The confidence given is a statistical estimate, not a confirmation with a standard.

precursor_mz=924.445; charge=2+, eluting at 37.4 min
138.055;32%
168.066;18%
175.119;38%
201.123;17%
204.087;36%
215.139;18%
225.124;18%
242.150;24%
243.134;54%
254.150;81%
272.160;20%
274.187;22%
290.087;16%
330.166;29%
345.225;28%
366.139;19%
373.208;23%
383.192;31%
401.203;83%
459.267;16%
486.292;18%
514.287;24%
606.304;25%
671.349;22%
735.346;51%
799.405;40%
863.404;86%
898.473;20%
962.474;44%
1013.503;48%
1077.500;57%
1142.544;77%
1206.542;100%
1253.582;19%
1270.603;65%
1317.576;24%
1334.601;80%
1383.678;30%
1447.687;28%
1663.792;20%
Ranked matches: {"ASLELQEDVQEM[Oxidation]NAVR": "99%"}
Modifications: oxidation on M12; Chemical formula: C75H126N22O30S; Intensity explained: 89%; Backbone bonds with an ion: 13 of 15; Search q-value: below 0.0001; Source protein: 5-aminolevulinate synthase, non-specific, mitochondrial (ALAS1, P13196); Location: 126-141; Organism: Homo sapiens; Residues whose order the peaks leave open: A1-L3
Identified fragments: 1206.542 y10 | 863.404 y7 | 401.203 b4 | 254.150 b3-H2O | 1334.601 y11 | 1142.544 y10-CH4SO | 1270.603 y11-CH4SO | 1077.500 y9 | 243.134 internal-LE | 735.346 y6 | 1013.503 y9-CH4SO | 962.474 y8 | 799.405 y7-CH4SO | 175.119 y1 | 383.192 b4-H2O | 1383.678 y12-CH4SO | 330.166 internal-SLE | 1447.687 y12 | 345.225 y3 | 606.304 y5 | 242.150 internal-LQ | 1317.576 y11-NH3 | 514.287 b5 | 373.208 a4 | 671.349 y6-CH4SO | 274.187 y2 | 898.473 y8-CH4SO | 272.160 b3 | 225.124 internal-LE-H2O | 215.139 internal-LE-CO | 486.292 a5 | 201.123 internal-SL | 459.267 y4

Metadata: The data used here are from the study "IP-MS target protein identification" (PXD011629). Monoclonal antibodies were used to immunoprecipitate their target proteins from cell culture extracts, maize or zebrafish tissue lysates. The specific bands, identified by comparison with a negative antibody control on SDS-PAGE and Western blot, were excised and analysed by LC-MS/MS to identify the antigen. Antibody cross-linked to CNBr-activated Sepharose 4B, pull-down from membrane or nuclear extracts; target band excised from Coomassie-stained SDS-PAGE, in-gel digested; LC-MS/MS on Q Exactive or LTQ Orbitrap Velos. Experimental condition: material: SDS-PAGE gel band of immunoprecipitate; treatment: immunoprecipitation with monoclonal antibody; extract: antibody pull-down, in-gel digest. Protease used: trypsin. Fragmentation by HCD.